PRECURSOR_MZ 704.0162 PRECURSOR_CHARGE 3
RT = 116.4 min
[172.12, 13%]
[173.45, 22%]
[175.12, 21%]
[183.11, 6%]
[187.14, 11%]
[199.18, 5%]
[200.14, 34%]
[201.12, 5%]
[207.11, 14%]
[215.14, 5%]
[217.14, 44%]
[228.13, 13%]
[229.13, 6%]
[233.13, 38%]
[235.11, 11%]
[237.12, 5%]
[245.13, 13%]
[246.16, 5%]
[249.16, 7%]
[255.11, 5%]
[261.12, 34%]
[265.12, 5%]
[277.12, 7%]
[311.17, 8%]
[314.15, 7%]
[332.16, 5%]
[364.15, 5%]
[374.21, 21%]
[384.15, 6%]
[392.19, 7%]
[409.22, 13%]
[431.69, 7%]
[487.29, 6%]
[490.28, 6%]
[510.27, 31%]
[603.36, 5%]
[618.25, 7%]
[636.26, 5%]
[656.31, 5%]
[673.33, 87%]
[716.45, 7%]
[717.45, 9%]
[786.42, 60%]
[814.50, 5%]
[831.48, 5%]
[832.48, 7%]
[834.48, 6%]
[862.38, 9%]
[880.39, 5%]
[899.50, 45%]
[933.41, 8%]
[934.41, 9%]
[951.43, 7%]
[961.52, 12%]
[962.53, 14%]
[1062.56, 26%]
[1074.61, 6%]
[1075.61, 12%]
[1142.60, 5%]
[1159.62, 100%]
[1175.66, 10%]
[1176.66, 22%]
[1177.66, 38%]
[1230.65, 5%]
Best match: MLSFEGNTAPYLLYTYAR - 99%
PTMs: none
Elemental formula: C98H144N22O28S
Bonds covered: 12 of 17
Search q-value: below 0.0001
Protein match: Arginine--tRNA ligase (argS, Q8RG14)
Position in protein: 441-458
Taxon: Fusobacterium nucleatum
Peak assignments: y(9) 1159.62, y(5) 673.33, y(6) 786.42, y(7) 899.50, a(2) 217.14, int PY-28 233.13, int PY 261.12, y(4) 510.27, y(8) 1062.56, y(1) 175.12, int PYL 374.21, int SF-28 207.11, b(2) 245.13, y(3) 409.22, int SF 235.11, b(8)-18 862.38, b(9)-17 934.41, b(9)-18 933.41, b(9) 951.43, int FE 277.12, y(3)-17 392.19, b(3)-18 314.15, y(2)-17 229.13, int PYLL 487.29, int LS-18 183.11, int YT 265.12, int SFE 364.15, b(3) 332.16, y(2) 246.16, int YT-28 237.12, b(8) 880.39, y(5)-17 656.31, y(9)-17 1142.60, int LS 201.12, y(10) 1230.65

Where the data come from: Species sampled: Fusobacterium nucleatum subsp. nucleatum ATCC 23726. Experimental condition: strain: ATCC 23726; material: cells; genome: NZ_CP028109.1. Protease: trypsin. The fragmentation method was HCD, and the measurements were made on Orbitrap Fusion.